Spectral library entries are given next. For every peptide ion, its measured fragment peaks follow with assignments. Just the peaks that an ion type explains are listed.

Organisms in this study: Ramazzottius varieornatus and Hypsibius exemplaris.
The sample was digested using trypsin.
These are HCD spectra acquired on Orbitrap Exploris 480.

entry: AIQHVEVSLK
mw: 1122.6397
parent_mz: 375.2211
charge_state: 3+
Mz: [129.102, 130.086, 147.113, 157.134, 185.129, 238.132, 242.149, 260.198, 266.123, 347.228, 406.237, 446.298, 461.261, 461.757, 470.271, 526.811, 557.330, 575.344, 674.410, 811.469]
rel: [30, 25, 37, 100, 12, 5, 6, 9, 6, 16, 25, 11, 47, 70, 11, 14, 5, 21, 29, 16]
assignment: ["y1-H2O+", "y1-NH3+", "y1+", "a2+", "b2+", "QH-CO internal", "IQ internal", "y2+", "QH internal", "y3+", "y7++", "y4+", "y8-H2O++", "y8-NH3++", "y8++", "y9++", "y5-H2O+", "y5+", "y6+", "y7+"]
Match confidence: 0.99